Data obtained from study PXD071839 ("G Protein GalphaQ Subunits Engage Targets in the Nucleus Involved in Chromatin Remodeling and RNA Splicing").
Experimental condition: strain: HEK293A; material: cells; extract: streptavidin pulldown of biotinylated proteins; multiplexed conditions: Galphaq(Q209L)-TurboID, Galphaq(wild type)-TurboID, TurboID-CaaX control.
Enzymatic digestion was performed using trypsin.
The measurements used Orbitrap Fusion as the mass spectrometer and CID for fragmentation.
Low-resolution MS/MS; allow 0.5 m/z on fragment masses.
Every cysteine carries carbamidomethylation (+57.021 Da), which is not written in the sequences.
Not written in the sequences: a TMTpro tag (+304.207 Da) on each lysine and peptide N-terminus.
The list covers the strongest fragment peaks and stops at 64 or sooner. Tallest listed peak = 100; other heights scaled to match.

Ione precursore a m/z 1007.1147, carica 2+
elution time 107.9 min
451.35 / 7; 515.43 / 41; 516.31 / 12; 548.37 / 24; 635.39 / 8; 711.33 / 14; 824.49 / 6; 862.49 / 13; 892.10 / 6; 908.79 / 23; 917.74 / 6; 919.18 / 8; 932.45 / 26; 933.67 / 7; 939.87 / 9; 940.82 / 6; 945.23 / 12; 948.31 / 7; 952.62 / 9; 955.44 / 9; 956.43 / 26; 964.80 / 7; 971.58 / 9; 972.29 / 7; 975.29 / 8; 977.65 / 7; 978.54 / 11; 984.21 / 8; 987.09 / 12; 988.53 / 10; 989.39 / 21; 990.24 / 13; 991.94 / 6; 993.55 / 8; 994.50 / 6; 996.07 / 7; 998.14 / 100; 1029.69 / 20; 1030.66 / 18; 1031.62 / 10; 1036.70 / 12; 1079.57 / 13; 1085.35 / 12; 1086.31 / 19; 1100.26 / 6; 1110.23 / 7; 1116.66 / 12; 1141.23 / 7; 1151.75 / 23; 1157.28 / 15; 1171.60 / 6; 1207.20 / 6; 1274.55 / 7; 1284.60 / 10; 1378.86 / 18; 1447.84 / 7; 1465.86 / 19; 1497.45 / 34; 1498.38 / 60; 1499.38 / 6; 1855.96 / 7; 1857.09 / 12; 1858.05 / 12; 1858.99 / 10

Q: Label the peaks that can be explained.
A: y_1 at 451.35; y_2 at 548.37; y_3 at 635.39; y_5 at 862.49; y_6 at 977.65; b_3 at 1036.70; b_4 at 1151.75; b_6 at 1378.86; b_7 at 1465.86; b_7-H2O at 1447.84; precursor-H2O(2+) at 998.14

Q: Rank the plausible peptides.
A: WIKDNISPK
Posterior probability: 99%

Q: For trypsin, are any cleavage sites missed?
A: The count is 1, after K3.

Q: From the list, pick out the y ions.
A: y1, y2, y3, y5 and y6.